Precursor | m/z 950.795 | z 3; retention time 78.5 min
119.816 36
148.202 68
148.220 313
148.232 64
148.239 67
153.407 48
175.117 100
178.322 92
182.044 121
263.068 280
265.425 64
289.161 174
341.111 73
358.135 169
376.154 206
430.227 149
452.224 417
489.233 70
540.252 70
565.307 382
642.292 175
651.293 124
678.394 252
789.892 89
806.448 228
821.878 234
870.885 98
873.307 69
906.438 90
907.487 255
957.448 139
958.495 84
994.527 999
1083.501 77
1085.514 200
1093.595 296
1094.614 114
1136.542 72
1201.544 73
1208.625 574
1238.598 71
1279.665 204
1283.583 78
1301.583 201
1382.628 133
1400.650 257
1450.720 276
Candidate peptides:
1. DM[+15.9949]LLMSHLQDTVGNADVSTQILYNR 99%
Modified residues: oxidation on M2
Monoisotopic mass: 2849.3688 Da
Matched intensity: 80%
Backbone bonds with an ion: 18 of 24
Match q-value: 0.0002
Source protein: Eukaryotic translation initiation factor 3 subunit C (NIP1, A0A511KBN6)
Protein positions: 572-596
Precursor neutral mass: 2849.363 Da
Fragment assignments:
ion	m/z
y1	175.117
b2	263.068
y2	289.161
int. GNAD	358.135
b3	376.154
int. STQI	430.227
y3	452.224
b4	489.233
y4	565.307
b11-18^2+	642.292
b11^2+	651.293
y5	678.394
y6	806.448
b15^2+	821.878
b16-17^2+	870.885
y7	907.487
b8	957.448
y8	994.527
b9	1085.514
y9	1093.595
b10-64	1136.542
y10	1208.625
y11	1279.665
b11-18	1283.583
b11	1301.583
b12-18	1382.628
b12	1400.650
y13	1450.720

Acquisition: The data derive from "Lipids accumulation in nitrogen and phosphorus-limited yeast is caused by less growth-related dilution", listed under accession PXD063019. Species in the dataset: Yarrowia lipolytica and Rhodotorula toruloides. Recorded for this sample: strain: IFO0880; material: cells; method: label-free data-dependent acquisition, Orbitrap Fusion Lumos. The protease here was trypsin. Ion dissociation was performed by HCD.